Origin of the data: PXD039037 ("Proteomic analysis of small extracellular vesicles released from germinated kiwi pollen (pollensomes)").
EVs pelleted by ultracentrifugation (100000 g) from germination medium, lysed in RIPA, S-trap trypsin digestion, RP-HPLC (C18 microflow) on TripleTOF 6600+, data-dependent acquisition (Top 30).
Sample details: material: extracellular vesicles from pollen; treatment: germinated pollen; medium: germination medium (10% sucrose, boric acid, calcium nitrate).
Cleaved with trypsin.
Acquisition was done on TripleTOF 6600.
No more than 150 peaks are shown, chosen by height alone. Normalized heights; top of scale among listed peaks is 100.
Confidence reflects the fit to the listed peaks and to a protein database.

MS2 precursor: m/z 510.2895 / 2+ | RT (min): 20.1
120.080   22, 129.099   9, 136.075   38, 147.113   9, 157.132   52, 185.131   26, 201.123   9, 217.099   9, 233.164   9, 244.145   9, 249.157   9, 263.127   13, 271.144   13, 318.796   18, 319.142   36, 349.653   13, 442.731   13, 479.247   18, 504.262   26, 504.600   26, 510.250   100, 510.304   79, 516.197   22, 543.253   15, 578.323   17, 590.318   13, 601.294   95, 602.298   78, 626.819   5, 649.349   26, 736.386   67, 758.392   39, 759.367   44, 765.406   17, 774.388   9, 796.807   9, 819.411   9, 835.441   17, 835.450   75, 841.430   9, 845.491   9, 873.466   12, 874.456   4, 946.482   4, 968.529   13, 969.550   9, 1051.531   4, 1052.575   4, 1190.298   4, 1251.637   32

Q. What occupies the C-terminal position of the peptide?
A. K, lysine.

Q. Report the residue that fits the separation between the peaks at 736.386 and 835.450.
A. Subtraction gives 99.064, which matches the residue mass of valine (V) (99.068).

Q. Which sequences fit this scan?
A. AIVSAVTSGSK - firm, 99%

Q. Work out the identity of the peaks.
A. 835.450 y9 | 736.386 y8 | 157.132 a2 | 185.131 b2 | 649.349 y7 | 479.247 y5 | 578.323 y6 | 873.466 b10 | 147.113 y1